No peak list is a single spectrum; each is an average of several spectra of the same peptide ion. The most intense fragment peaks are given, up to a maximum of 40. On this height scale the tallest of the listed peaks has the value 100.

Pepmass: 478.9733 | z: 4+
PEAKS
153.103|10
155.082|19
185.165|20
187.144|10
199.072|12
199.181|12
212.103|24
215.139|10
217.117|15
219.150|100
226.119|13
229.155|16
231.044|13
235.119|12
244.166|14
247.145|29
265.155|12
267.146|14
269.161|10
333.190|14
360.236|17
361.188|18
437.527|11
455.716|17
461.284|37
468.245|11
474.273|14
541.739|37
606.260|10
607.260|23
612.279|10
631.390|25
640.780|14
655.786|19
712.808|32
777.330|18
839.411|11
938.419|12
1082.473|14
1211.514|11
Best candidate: FVIGGPMGDC(+305.07)GLTGRK
P(correct): 0.90
PTMs: glutathionylation on C10
Molecular formula: C79H129N23O26S3
Monoisotopic mass: 1911.8641 Da
Intensity explained: 36%
Protein's organism: Escherichia coli
Order taken from the database: F1-V2, P6-M7, G8-C10, G11-L12, T13-K16
What each peak is: 212.10 (internal-GGP); 219.15 (a2); 247.15 (b2); 461.28 (y4); 474.27 (b5); 606.26 (y9(2+)); 631.39 (y6); 777.33 (y13(2+)); 1211.51 (y9)

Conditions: Derived from Escherichia coli. The fragments were produced by HCD.